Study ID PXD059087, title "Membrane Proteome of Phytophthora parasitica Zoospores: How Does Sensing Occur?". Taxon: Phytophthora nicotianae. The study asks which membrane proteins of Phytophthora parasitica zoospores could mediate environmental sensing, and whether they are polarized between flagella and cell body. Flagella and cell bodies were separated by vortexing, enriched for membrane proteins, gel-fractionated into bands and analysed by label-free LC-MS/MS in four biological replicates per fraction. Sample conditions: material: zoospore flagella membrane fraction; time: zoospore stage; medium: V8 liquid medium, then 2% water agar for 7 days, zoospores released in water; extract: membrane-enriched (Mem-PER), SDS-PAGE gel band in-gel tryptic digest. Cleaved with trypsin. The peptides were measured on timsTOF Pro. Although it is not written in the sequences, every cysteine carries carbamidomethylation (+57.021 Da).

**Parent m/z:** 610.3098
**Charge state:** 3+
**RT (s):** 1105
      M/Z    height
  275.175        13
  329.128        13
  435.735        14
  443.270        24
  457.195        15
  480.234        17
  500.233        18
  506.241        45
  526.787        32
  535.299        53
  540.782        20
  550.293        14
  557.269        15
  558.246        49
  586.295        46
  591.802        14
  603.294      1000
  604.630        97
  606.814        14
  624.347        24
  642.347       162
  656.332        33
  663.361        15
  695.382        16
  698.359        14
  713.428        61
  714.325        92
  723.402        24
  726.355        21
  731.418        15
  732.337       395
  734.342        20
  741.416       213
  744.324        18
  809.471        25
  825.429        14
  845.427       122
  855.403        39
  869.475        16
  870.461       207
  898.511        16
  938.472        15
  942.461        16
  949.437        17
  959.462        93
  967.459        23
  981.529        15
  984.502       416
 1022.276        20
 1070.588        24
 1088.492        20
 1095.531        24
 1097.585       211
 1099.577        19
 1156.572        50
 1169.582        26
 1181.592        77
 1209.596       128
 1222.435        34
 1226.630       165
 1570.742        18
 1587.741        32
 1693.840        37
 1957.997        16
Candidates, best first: {"LKAEAEVENLEPACGAK": "99%"}
Intensity explained: 76%
Order not fixed by the main ion series: L1-K2, A3-E6, A13-C14, G15-K17
Peak annotations:
* 275.175 = y3
* 329.128 = internal-PAC
* 435.735 = b8²⁺
* 480.234 = y9²⁺
* 506.241 = y5
* 540.782 = b10-NH3²⁺
* 603.294 = y6
* 604.630 = precursor-NH3³⁺
* 642.347 = b6
* 714.325 = y7-H2O
* 723.402 = b7-H2O
* 732.337 = y7
* 741.416 = b7
* 845.427 = y8
* 870.461 = b8
* 959.462 = y9
* 984.502 = b9
* 1097.585 = b10
* 1209.596 = b11-NH3
* 1226.630 = b11
* 1587.741 = y15